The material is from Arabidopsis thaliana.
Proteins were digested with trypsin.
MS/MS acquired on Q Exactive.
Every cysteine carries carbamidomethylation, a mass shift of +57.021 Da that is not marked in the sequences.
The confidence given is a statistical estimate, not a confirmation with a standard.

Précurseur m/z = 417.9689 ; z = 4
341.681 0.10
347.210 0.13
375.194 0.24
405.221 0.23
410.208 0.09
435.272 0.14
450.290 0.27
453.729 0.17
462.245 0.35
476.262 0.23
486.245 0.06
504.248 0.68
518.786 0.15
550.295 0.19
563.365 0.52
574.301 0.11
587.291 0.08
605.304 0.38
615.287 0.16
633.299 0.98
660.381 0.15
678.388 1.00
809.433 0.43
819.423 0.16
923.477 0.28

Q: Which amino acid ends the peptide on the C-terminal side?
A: That is lysine (K).

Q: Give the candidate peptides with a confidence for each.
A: ARFEELNMDLFRK [99%]

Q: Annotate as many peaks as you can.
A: [(405.221, "y6(2+)"), (450.290, "y3"), (453.729, "y7-NH3(2+)"), (462.245, "y7(2+)"), (476.262, "a4"), (486.245, "b4-H2O"), (504.248, "b4"), (518.786, "y8(2+)"), (563.365, "y4"), (574.301, "y9-H2O(2+)"), (605.304, "a5"), (615.287, "b5-H2O"), (633.299, "b5"), (660.381, "y5-H2O"), (678.388, "y5"), (809.433, "y6"), (923.477, "y7")]

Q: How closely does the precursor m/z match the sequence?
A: A theoretical m/z of 417.9686 puts the error at +0.7 ppm.

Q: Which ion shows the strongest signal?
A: That's y5 at m/z 678.388, in other words the last 5 residues (DLFRK), charge 1+.

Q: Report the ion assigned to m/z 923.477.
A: At m/z 923.477: y7, corresponding to the last 7 residues (NMDLFRK), charge 1+.

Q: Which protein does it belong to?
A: Heat shock 70 kDa protein 1 (HSP70-1, P22953), residues 306 to 318 (not unique: other genes encoding it, 3).